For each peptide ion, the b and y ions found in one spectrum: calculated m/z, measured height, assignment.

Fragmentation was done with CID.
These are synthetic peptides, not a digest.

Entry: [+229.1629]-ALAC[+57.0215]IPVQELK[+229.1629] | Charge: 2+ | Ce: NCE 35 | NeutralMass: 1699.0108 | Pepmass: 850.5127
# mz;Rel. Int. (%);Annotation
301.2073;10.0;b1
376.2757;10.0;y1
414.2914;18.0;b2
471.7947;1.0;y6^2
485.3285;16.0;b3
489.3598;15.0;y2
618.4024;9.0;y3
645.3591;41.0;b4
746.4610;9.0;y4
758.4432;62.0;b5
942.5822;100.0;y6
954.5644;6.0;b7
1055.6663;11.0;y7
1082.6229;5.0;b8
1211.6655;9.0;b9
1215.6969;17.0;y8
1286.7340;17.0;y9
1324.7496;6.0;b10
1399.8180;9.0;y10
$$$$

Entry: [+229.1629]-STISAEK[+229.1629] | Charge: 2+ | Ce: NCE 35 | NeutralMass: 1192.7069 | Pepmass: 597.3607
# mz;Rel. Int. (%);Annotation
317.2022;31.0;b1
376.2757;71.0;y1
388.7394;1.0;y5^2
418.2499;47.0;b2
439.2632;4.0;y6^2
505.3183;43.0;y2
531.3340;60.0;b3
576.3555;87.0;y3
618.3660;28.0;b4
663.3875;100.0;y4
689.4031;20.0;b5
776.4716;38.0;y5
818.4457;60.0;b6
877.5192;40.0;y6
$$$$

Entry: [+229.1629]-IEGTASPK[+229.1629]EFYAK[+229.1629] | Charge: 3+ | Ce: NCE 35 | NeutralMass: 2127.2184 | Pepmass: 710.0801
# mz;Rel. Int. (%);Annotation
343.2543;19.0;b1
376.2757;27.0;y1
447.3128;22.0;y2
472.2969;31.0;b2
529.3184;7.0;b3
610.3762;26.0;y3
621.8765;34.0;b8^2
630.3660;26.0;b4
670.9026;100.0;y7^2
686.3978;60.0;b9^2
701.4031;14.0;b5
714.4186;11.0;y8^2
749.9371;24.0;y9^2
757.4446;36.0;y4
759.9321;26.0;b10^2
788.4351;36.0;b6
800.4610;9.0;y10^2
828.9717;85.0;y11^2
841.4637;34.0;b11^2
876.9822;24.0;b12^2
885.4879;12.0;b7
886.4872;28.0;y5
893.4930;96.0;y12^2
1242.7458;3.0;b8
1243.7451;3.0;y6
1340.7979;9.0;y7
1427.8298;4.0;y8
1498.8669;1.0;y9
1599.9147;1.0;y10
$$$$

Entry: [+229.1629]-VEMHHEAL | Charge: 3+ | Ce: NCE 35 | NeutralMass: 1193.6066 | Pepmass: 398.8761
# mz;Rel. Int. (%);Annotation
132.1019;14.0;y1
203.1390;5.0;y2
303.6534;7.0;y5^2
329.2386;1.0;b1
332.1816;16.0;y3
363.6939;2.0;b4^2
369.1736;32.0;y6^2
432.2234;29.0;b5^2
458.2812;26.0;b2
469.2405;2.0;y4
496.7447;100.0;b6^2
532.2632;76.0;b7^2
589.3217;3.0;b3
606.2994;5.0;y5
726.3806;11.0;b4
$$$$

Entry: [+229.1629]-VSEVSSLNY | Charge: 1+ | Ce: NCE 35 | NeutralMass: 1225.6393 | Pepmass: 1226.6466
# mz;Rel. Int. (%);Annotation
416.2707;4.0;b2
545.3132;29.0;b3
644.3817;33.0;b4
731.4137;26.0;b5
818.4457;38.0;b6
931.5298;42.0;b7
1045.5728;100.0;b8
$$$$

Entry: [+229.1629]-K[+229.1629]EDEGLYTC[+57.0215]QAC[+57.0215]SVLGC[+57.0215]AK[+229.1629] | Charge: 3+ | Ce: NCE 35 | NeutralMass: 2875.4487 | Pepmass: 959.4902
# mz;Rel. Int. (%);Annotation
358.7390;2.0;b2^2
376.2757;12.0;y1
416.2525;14.0;b3^2
447.3128;11.0;y2
480.7737;4.0;b4^2
509.2845;5.0;b5^2
565.8265;12.0;b6^2
587.4281;2.0;b1
607.3435;20.0;y3
647.3582;14.0;b7^2
664.3650;90.0;y4
697.8820;9.0;b8^2
716.4707;3.0;b2
741.8569;2.0;y11^2
777.4490;93.0;y5
792.3807;1.0;y12^2
831.4976;20.0;b3
841.9266;35.0;b10^2
873.9124;1.0;y13^2
876.5175;21.0;y6
877.4452;73.0;b11^2
930.4544;1.0;y14^2
960.5402;2.0;b4
963.5494;6.0;y7
1000.9765;40.0;b13^2
1017.5617;3.0;b5
1050.5107;69.0;b14^2
1107.0527;100.0;b15^2
1123.5801;32.0;y8
1130.6458;12.0;b6
1135.5635;26.0;b16^2
1145.5212;1.0;y18^2
1194.6172;19.0;y9
1215.5789;14.0;b17^2
1251.0974;16.0;b18^2
1293.7091;13.0;b7
1322.6758;5.0;y10
1394.7567;7.0;b8
1482.7064;4.0;y11
1554.7875;2.0;b9
1583.7542;3.0;y12
1682.8459;2.0;b10
1753.8831;3.0;b11
$$$$

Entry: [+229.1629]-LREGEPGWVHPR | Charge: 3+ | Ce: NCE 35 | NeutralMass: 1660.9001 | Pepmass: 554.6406
# mz;Rel. Int. (%);Annotation
175.1190;7.0;y1
250.1813;5.0;b2^2
254.6532;2.0;y4^2
272.1717;18.0;y2
314.7026;6.0;b3^2
343.2543;17.0;b1
347.6928;3.0;y5^2
376.2036;12.0;y6^2
407.7346;100.0;b5^2
409.2306;20.0;y3
424.7299;16.0;y7^2
456.2610;11.0;b6^2
484.7718;15.0;b7^2
489.2512;5.0;y8^2
499.3554;6.0;b2
508.2990;29.0;y4
517.7620;8.0;y9^2
577.8114;27.0;b8^2
582.2833;2.0;y10^2
627.3456;42.0;b9^2
628.3979;11.0;b3
660.3338;7.0;y11^2
685.4194;4.0;b4
694.3784;12.0;y5
695.8751;74.0;b10^2
744.4015;20.0;b11^2
751.3998;16.0;y6
814.4620;11.0;b5
848.4526;82.0;y7
911.5148;1.0;b6
968.5363;5.0;b7
977.4952;1.0;y8
1034.5166;4.0;y9
1154.6156;4.0;b8
1163.5592;2.0;y10
1253.6840;11.0;b9
$$$$

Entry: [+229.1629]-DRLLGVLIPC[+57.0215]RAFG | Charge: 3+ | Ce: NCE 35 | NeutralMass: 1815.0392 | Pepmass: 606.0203
# mz;Rel. Int. (%);Annotation
251.1528;4.0;b2^2
294.1448;3.0;y3
307.6948;4.0;b3^2
345.1971;5.0;b1
354.1683;19.0;y6^2
364.2368;2.0;b4^2
392.7476;8.0;b5^2
410.7104;2.0;y7^2
442.2818;18.0;b6^2
450.2459;3.0;y4
498.8238;55.0;b7^2
516.7866;2.0;y9^2
545.2973;1.0;y10^2
555.3658;84.0;b8^2
610.2766;2.0;y5
683.9075;6.0;b10^2
707.3293;100.0;y6
727.4664;2.0;b4
736.4319;13.0;y13^2
784.4879;2.0;b5
820.4134;17.0;y7
883.5563;8.0;b6
933.4975;10.0;y8
996.6403;13.0;b7
1032.5659;2.0;y9
1089.5874;2.0;y10
1109.7244;8.0;b8
1202.6714;1.0;y11
$$$$

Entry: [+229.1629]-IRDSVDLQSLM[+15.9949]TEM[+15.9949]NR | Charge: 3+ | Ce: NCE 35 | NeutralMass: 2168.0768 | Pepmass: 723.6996
# mz;Rel. Int. (%);Annotation
307.6948;15.8;b3^2
458.2585;100.0;b6^2
514.8005;10.5;b7^2
565.2399;10.5;y4
578.8298;21.1;b8^2
622.3458;15.8;b9^2
666.2875;5.3;y5
678.8879;21.1;b10^2
752.4056;15.8;b11^2
813.3229;10.5;y6
867.4507;10.5;b13^2
997.9899;5.3;b15^2
1013.4390;10.5;y8
1254.5817;15.8;y10
$$$$

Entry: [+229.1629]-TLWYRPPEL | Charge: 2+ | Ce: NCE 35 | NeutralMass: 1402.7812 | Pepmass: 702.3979
# mz;Rel. Int. (%);Annotation
331.2179;29.4;b1
358.1973;16.2;y3
444.3019;35.3;b2
455.2500;100.0;y4
475.2765;33.8;b5^2
523.8029;4.4;b6^2
572.3292;4.4;b7^2
611.3511;14.7;y5
630.3813;42.7;b3
636.8505;98.5;b8^2
774.4145;33.8;y6
793.4446;27.9;b4
949.5457;52.9;b5
960.4938;60.3;y7
1073.5779;42.7;y8
$$$$

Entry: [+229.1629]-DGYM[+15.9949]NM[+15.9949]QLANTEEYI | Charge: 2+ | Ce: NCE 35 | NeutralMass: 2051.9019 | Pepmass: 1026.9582
# mz;Rel. Int. (%);Annotation
345.1971;8.0;b1
424.2078;3.0;y3
553.2504;3.0;y4
565.2819;6.0;b3
654.2981;7.0;y5
712.3173;13.0;b4
768.3410;18.0;y6
826.3603;10.0;b5
839.3781;25.0;y7
952.4622;89.0;y8
973.3957;27.0;b6
1080.5208;8.0;y9
1101.4542;30.0;b7
1214.5383;87.0;b8
1227.5562;5.0;y10
1285.5754;100.0;b9
1341.5991;6.0;y11
1399.6184;35.0;b10
1488.6345;4.0;y12
1500.6660;17.0;b11
1629.7086;13.0;b12
1708.7194;3.0;y14
1758.7512;6.0;b13
$$$$

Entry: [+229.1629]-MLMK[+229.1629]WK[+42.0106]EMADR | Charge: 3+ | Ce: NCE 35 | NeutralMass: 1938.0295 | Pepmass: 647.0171
# mz;Rel. Int. (%);Annotation
361.1830;6.0;y3
474.2948;10.0;b2
481.8002;10.0;b4^2
489.2291;1.0;y7^2
492.2235;11.0;y4
574.8398;9.0;b5^2
605.3353;4.0;b3
621.2661;4.0;y5
659.8926;8.0;b6^2
667.8580;2.0;y8^2
724.4139;38.0;b7^2
733.3783;9.0;y9^2
789.9203;31.0;y10^2
791.3716;11.0;y6
825.4527;10.0;b9^2
882.9662;100.0;b10^2
962.5931;1.0;b4
977.4509;4.0;y7
$$$$